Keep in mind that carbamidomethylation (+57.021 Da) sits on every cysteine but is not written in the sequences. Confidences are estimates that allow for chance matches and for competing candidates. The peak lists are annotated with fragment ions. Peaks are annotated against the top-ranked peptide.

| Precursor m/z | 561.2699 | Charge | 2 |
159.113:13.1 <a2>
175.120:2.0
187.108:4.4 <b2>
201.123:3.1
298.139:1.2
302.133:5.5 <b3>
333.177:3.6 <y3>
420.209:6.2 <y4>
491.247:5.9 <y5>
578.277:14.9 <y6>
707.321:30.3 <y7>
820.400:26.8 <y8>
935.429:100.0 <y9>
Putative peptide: SVDLESASGEK [99%]
Chemical formula: C45H76N12O21
Calculated monoisotopic mass: 1120.5248 Da
Matched intensity: 97%
Bond coverage: 7 of 10
Source protein: Tenascin (TNC, P24821)
Protein positions: 65-75
Measured neutral mass: 1120.525 Da

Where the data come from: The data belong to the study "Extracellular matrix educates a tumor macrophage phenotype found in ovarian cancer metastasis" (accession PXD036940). The origin of the sample is Homo sapiens. Conditions of this sample: clinical group: ovarian cancer metastasis; extract: ECM enrichment, urea solubilization, trypsin digest. Proteolysis: trypsin. Instrument for these spectra: Q Exactive.